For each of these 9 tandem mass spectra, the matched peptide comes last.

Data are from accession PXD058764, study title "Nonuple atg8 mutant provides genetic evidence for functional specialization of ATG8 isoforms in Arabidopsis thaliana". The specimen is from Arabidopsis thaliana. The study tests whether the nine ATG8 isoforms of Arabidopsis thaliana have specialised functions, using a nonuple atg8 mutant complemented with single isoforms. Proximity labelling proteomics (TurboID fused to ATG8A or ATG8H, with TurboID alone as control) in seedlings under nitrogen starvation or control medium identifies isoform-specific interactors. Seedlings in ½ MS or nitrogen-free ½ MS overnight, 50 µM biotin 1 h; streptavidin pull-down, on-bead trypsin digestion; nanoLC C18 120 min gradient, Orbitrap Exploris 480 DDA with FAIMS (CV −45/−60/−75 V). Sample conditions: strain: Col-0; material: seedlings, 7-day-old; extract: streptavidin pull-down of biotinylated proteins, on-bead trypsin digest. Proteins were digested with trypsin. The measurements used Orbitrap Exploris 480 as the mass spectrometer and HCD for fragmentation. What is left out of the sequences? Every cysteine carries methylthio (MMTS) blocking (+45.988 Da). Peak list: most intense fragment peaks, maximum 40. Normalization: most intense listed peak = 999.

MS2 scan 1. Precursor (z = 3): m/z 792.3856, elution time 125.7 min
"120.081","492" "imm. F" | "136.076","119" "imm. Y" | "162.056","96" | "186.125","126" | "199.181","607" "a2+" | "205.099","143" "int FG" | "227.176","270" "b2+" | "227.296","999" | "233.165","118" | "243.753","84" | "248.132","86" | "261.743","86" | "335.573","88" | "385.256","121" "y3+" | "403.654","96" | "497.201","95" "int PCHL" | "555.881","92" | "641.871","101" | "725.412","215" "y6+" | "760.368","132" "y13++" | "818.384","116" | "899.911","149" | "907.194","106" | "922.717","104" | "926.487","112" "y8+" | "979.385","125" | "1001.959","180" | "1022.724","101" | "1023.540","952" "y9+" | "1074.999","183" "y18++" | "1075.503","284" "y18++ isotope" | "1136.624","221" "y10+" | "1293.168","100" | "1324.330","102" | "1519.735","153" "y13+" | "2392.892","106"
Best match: LLFGFYDPCHLPSNPGWPLR
Confidence: probable, 90%
Modified residues: only the fixed ones
Monoisotopic mass: 2374.1391 Da

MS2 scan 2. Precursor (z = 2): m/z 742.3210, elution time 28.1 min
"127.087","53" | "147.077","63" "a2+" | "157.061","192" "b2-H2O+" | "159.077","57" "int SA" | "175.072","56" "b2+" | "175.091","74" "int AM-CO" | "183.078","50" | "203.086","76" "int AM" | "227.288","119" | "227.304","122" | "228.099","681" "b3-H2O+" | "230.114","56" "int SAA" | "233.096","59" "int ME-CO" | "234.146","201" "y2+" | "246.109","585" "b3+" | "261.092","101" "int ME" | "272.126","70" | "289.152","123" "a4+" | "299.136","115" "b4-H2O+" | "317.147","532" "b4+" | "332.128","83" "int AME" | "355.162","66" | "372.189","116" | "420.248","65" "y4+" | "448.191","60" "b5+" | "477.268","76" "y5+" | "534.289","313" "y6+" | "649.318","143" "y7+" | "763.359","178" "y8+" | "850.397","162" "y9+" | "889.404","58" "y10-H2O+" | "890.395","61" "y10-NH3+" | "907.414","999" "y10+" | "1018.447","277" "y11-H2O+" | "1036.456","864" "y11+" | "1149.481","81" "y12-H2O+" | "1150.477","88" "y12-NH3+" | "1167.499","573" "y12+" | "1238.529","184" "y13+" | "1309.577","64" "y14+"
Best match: SSAAMEGSNDGGSVSK
Confidence: confident, 99%
Modified residues: none
Monoisotopic mass: 1482.6257 Da

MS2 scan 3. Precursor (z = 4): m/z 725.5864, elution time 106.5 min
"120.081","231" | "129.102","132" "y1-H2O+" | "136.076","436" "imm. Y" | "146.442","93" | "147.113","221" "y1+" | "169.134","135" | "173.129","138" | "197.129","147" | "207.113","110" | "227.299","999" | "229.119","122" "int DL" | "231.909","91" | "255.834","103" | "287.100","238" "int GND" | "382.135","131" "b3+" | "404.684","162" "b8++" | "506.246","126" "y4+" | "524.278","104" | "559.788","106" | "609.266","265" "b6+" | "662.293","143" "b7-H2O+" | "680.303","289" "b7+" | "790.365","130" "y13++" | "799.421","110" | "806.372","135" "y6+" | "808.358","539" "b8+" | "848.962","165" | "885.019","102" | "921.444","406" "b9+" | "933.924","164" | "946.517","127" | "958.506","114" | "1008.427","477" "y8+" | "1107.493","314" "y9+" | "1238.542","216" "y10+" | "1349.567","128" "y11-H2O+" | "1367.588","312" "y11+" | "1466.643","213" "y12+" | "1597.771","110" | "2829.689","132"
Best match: EDHVGAAQLLGNDLVEMVSDYHETEK
Confidence: probable, 90%
Modified residues: none
Monoisotopic mass: 2898.3342 Da

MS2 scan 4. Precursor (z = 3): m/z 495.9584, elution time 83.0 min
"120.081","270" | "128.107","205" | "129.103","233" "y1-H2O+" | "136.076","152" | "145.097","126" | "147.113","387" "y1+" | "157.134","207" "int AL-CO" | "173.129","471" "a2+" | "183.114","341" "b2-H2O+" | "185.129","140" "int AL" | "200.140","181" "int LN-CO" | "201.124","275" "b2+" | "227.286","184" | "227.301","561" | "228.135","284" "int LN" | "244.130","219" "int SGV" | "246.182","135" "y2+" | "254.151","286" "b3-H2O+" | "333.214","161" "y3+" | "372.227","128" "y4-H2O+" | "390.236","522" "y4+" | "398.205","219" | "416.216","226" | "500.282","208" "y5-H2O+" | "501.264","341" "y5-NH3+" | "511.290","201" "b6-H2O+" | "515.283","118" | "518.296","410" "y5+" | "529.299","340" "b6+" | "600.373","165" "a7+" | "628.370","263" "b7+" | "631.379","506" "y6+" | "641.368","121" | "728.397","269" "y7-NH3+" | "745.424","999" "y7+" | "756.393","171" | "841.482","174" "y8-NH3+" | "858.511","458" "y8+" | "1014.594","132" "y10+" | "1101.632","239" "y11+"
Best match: VTALSGVLNLQGSVK
Confidence: confident, 99%
Modified residues: none
Monoisotopic mass: 1484.8562 Da

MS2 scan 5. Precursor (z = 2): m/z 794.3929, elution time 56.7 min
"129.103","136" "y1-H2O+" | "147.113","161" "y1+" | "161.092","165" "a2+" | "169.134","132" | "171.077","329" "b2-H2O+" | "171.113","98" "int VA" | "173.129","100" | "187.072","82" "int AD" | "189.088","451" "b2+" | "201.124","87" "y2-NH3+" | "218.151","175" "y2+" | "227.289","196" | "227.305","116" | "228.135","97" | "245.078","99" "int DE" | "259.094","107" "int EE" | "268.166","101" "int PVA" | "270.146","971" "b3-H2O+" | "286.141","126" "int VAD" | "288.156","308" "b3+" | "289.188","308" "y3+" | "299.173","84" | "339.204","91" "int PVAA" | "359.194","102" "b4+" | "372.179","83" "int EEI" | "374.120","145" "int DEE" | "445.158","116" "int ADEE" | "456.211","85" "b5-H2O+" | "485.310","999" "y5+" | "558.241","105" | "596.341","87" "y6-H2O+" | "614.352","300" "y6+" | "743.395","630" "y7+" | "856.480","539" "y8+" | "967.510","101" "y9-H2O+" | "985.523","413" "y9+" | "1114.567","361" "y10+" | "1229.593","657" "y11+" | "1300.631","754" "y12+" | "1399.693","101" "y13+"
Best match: STVADEEIEEPVAAK
Confidence: confident, 99%
Modified residues: none
Monoisotopic mass: 1586.7675 Da

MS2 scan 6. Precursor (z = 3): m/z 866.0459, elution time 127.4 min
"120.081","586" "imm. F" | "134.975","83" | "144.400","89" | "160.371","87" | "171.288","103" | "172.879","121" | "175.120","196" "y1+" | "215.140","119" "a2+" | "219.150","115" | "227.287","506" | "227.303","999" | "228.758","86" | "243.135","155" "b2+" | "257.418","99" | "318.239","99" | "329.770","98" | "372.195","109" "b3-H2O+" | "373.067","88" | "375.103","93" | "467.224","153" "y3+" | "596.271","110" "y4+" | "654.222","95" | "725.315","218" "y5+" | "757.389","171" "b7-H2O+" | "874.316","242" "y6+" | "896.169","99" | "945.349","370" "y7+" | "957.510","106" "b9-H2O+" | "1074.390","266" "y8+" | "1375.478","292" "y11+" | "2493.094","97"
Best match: ELFLSNASLFVDDAEACEEYER
Confidence: probable, 90%
Modified residues: only the fixed ones
Monoisotopic mass: 2595.1145 Da

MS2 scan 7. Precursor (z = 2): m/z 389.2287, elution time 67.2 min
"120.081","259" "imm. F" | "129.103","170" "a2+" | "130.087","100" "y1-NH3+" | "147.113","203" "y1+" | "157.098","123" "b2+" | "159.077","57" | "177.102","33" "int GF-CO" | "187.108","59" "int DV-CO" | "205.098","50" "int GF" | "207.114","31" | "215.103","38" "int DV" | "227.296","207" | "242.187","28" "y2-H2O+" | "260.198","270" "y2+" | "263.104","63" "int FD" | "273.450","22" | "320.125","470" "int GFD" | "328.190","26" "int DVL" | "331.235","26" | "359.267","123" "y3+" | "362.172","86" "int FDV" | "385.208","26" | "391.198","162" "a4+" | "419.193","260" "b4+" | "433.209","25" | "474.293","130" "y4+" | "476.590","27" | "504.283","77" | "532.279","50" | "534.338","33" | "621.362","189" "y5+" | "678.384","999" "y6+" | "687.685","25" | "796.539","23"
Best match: VGFDVLK
Confidence: confident, 99%
Modified residues: none
Monoisotopic mass: 776.4432 Da

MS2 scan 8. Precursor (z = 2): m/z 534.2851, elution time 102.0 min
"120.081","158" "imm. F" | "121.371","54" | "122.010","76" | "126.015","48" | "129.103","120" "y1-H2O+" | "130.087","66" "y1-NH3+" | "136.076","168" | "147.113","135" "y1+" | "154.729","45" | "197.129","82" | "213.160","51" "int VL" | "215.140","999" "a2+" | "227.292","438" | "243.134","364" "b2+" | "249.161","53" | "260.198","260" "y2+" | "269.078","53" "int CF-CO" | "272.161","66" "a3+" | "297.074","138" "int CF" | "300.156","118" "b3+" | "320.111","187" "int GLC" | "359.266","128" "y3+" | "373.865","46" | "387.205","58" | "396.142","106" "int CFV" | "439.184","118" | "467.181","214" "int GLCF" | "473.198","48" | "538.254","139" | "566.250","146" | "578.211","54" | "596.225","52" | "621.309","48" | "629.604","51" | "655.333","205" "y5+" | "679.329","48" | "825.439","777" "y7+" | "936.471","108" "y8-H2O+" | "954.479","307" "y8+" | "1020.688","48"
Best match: LEGLCFVLK
Confidence: confident, 99%
Modified residues: only the fixed ones
Monoisotopic mass: 1066.5555 Da

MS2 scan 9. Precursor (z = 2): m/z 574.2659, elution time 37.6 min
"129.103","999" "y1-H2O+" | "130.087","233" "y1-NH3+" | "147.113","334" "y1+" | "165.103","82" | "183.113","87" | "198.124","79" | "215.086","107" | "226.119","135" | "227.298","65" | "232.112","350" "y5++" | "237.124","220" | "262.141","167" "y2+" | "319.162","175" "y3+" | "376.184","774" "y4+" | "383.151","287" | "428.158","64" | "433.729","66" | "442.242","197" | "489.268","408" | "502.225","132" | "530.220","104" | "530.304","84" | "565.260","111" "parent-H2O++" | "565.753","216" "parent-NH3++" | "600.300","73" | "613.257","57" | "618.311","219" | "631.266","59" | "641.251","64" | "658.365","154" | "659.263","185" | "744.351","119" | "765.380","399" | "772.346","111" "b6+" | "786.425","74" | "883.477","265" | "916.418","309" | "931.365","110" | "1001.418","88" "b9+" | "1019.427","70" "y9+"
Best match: KCFLFSGGDK
Confidence: confident, 99%
Modified residues: only the fixed ones
Monoisotopic mass: 1146.5202 Da